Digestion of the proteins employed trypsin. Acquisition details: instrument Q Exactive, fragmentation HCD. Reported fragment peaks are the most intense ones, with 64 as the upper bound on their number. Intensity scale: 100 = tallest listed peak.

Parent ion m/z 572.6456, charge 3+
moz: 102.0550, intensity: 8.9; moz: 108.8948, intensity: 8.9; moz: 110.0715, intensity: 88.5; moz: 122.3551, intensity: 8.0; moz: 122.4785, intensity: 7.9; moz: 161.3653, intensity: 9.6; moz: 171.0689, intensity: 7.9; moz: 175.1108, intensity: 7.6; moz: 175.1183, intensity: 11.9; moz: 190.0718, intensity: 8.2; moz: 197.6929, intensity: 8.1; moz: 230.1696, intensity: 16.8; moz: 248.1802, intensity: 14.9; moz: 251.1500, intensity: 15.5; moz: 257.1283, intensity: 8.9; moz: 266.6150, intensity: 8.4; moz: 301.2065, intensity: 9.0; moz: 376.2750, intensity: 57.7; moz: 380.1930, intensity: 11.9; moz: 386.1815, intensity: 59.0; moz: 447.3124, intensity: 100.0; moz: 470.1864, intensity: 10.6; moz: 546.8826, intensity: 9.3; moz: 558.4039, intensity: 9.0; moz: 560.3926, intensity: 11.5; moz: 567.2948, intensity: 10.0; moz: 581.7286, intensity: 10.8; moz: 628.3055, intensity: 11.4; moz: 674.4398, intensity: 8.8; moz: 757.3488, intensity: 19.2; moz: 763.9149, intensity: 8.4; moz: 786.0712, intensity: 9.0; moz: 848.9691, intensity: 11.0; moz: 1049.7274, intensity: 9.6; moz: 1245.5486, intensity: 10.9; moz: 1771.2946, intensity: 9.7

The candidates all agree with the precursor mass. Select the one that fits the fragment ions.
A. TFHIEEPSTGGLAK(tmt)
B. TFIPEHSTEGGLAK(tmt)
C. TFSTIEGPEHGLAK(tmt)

Option A. A count of matched b and y ions gives 7 for A, 4 for B and 3 for C.

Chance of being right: 99%
Identified fragments:
- y2, 447.3124
- Imm-H, 110.0715
- b3, 386.1815
- y1, 376.2750
- b6, 757.3488
- intact tag, 230.1696
- internal HI, 251.1500
- internal HIE, 380.1930
- y3, 560.3926
- b5, 628.3055
- Imm-E, 102.0550
- y5, 674.4398